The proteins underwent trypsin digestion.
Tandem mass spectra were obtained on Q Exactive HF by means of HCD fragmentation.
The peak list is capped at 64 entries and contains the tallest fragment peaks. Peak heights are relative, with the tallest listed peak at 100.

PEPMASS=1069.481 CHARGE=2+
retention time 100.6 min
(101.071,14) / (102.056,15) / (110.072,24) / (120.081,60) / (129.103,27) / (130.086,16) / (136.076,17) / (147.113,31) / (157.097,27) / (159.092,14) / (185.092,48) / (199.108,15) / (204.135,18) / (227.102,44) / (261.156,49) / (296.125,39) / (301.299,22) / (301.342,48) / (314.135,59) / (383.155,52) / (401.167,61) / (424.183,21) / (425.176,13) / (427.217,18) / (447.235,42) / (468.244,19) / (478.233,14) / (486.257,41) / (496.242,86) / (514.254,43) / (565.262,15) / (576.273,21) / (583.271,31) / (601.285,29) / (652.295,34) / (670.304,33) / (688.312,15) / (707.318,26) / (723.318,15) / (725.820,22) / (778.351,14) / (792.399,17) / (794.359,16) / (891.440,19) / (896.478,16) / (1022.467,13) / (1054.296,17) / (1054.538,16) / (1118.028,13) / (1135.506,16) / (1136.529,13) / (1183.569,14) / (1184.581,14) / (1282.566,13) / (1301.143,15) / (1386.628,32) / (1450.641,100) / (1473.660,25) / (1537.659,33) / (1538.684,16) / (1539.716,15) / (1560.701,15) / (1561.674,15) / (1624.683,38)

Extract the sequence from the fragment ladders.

The neutral mass of the precursor (m/z 1069.481, 2+) is 2136.947 Da.

y series (read from the C-terminus; start 19.018, water plus a proton):
y1 147.113: +128.095 = K
y2 204.135: +57.022 = G
y3 261.156: +57.021 = G
y4 447.235: +186.079 = W
y5 576.273: +129.038 = E
y6 707.318: +131.045 = M
y7 778.351: +71.033 = A
y8 891.440: +113.089 = L/I
y10 1135.506: +244.066 = a gap that could be D + E
y ion 1450.641: +315.135 = a gap that could be E + W
y ion 1537.659: +87.018 = S
y ion 1624.683: +87.024 = S
Step from the last y ion to MH+: 513.27 = a gap of unknown composition

Starting from a proton (1.007), the b series reads from the N-terminus:
b2 185.092: +184.085 = a gap that could be P + S
b3 314.135: +129.043 = E
b4 401.167: +87.032 = S
b5 514.254: +113.087 = L/I
b6 601.285: +87.031 = S
b7 688.312: +87.027 = S

Putting the steps together: [184.085 Da]ESLSS[315.135 Da][244.066 Da]LAMEWGGK. This is not a full sequence. I and L are not distinguished.

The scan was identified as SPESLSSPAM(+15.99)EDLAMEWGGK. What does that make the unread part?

SP accounts for the 184.085 gap (calc. 184.085).
PAM(+15.99) accounts for the 315.135 gap (calc. 315.125).
ED accounts for the 244.066 gap (calc. 244.070).
Peptide mass: 2136.934 Da (calculated).

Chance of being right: 90%
Ions assigned: [(147.113, "y1"), (204.135, "y2"), (261.156, "y3"), (447.235, "y4"), (576.273, "y5"), (707.318, "y6"), (778.351, "y7"), (891.440, "y8"), (1135.506, "y10"), (1282.566, "y11"), (1450.641, "y13"), (725.820, "y13^2"), (1537.659, "y14"), (1624.683, "y15"), (185.092, "b2"), (314.135, "b3"), (401.167, "b4"), (514.254, "b5"), (601.285, "b6"), (688.312, "b7"), (129.103, "y1-H2O"), (130.086, "y1-NH3"), (1386.628, "y13-CH4SO"), (1473.660, "y14-CH4SO"), (1560.701, "y15-CH4SO"), (296.125, "b3-H2O"), (383.155, "b4-H2O"), (496.242, "b5-H2O"), (583.271, "b6-H2O"), (670.304, "b7-H2O"), (157.097, "a2"), (486.257, "a5"), (199.108, "internal PE-CO"), (227.102, "internal PE"), (427.217, "internal PESL"), (102.056, "immonium E"), (159.092, "immonium W")]